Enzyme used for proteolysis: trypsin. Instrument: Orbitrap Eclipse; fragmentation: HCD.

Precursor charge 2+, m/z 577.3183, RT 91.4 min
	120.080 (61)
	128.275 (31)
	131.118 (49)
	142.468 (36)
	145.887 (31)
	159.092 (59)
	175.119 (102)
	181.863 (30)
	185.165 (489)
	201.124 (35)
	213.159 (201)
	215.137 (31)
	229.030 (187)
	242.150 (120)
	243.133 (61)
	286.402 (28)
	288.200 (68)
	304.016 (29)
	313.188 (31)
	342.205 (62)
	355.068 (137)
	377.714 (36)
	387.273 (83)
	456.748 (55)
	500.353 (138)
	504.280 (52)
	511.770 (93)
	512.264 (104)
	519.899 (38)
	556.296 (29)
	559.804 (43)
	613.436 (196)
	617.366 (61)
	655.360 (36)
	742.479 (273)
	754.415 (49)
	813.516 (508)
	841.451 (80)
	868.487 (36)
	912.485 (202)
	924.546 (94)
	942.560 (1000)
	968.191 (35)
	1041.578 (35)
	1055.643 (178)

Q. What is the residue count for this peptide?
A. Residues: 10.

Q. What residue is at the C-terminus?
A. Arginine, R.

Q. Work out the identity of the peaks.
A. {"y1 +R": 175.119, "y4 +TVE": 504.280, "y5 +I": 617.366, "y6 +H": 754.415, "y6 2+": 377.714, "y7 +S": 841.451, "y8 +A": 912.485, "y8 2+": 456.748, "b2 +IQ": 242.150, "b3 +A": 313.188, "y9-H2O 2+": 511.770, "y9-NH3 2+": 512.264}

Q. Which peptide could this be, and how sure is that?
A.
1. IQASHITVER, probability 99%

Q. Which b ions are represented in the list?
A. b2 and b3.

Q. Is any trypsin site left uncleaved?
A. Missed cleavages: none.

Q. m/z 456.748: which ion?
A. Ion y8 2+ is the peak at m/z 456.748: the last 8 residues (ASHITVER), charge 2+.